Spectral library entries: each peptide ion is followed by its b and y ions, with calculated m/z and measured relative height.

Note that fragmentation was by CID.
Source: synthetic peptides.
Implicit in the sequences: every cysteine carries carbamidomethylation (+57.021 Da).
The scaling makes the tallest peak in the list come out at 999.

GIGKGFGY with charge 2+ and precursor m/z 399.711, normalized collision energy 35
171.11  220 b_2
182.08  50 y_1
239.10  50 y_2
356.23  10 b_4
371.20  10 y_7²⁺
443.19  30 y_4
560.32  50 b_6
571.29  10 y_5
617.34  70 b_7
628.31  999 y_6

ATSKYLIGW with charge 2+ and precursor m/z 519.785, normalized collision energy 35
173.09  90 b_2
205.10  200 y_1
262.12  709 y_2
375.20  250 y_3
388.22  50 b_4
417.74  10 b_8²⁺
433.74  40 y_7²⁺
484.27  60 y_8²⁺
488.29  70 y_4
551.28  20 b_5
651.35  100 y_5
664.37  300 b_6
777.45  999 b_7
779.45  60 y_6
834.47  290 b_8
866.48  509 y_7

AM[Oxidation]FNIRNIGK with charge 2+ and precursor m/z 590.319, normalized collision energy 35
204.13  500 y_2
219.08  500 b_2
481.28  999 y_8²⁺
554.80  500 y_9²⁺
700.45  250 y_6
814.49  500 y_7
863.42  250 b_7
961.56  999 y_8
976.50  999 b_8
1033.52  500 b_9

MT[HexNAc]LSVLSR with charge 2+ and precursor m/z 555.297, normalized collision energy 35
175.12  50 y_1
262.15  100 y_2
337.71  70 y_6²⁺
375.24  999 y_3
436.17  200 b_2
474.30  290 y_4
489.78  20 y_7²⁺
549.26  60 b_3
561.34  440 y_5
636.29  40 b_4
674.42  669 y_6
735.36  20 b_5
848.44  10 b_6
978.55  40 y_7

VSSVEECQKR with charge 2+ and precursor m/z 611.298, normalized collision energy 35
175.12  36 y_1
187.11  36 b_2
303.21  60 y_2
360.68  12 y_5²⁺
373.21  24 b_4
425.20  108 y_6²⁺
431.27  48 y_3
474.73  217 y_7²⁺
502.25  120 b_5
518.25  710 y_8²⁺
524.24  60 b_9²⁺
561.76  999 y_9²⁺
591.30  289 y_4
631.29  12 b_6
720.35  433 y_5
791.32  24 b_7
849.39  602 y_6
919.38  24 b_8
948.46  120 y_7
1035.49  108 y_8
1047.48  48 b_9
1122.52  48 y_9

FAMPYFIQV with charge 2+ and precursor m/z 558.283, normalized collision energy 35
219.11  51 b_2
246.14  93 y_2
350.15  237 b_3
359.23  618 y_3
447.21  62 b_4
506.30  144 y_4
610.27  103 b_5
669.36  10 y_5
757.34  999 b_6
766.41  391 y_6
870.42  216 b_7
897.45  10 y_7
998.48  175 b_8

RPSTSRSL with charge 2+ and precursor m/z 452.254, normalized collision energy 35
132.10  29 y_1
219.13  143 y_2
254.16  200 b_2
343.19  742 b_6²⁺
374.20  771 y_7²⁺
375.24  228 y_3
386.71  856 b_7²⁺
442.24  57 b_4
462.27  57 y_4
529.27  114 b_5
563.31  29 y_5
650.35  171 y_6
747.40  999 y_7

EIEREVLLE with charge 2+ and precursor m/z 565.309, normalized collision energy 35
243.13  30 b_2
261.14  450 y_2
374.23  190 y_3
435.24  170 b_7²⁺
473.30  50 y_4
491.78  999 b_8²⁺
500.79  10 y_8²⁺
528.28  20 b_4
602.34  10 y_5
657.32  20 b_5
756.39  260 b_6
758.44  30 y_6
869.47  639 b_7
887.48  60 y_7
982.56  500 b_8

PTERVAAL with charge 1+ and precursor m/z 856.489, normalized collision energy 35
328.15  50 b_3
484.25  599 b_4
529.35  999 y_5
583.32  170 b_5
654.36  230 b_6
658.39  120 y_6
725.39  779 b_7
759.44  70 y_7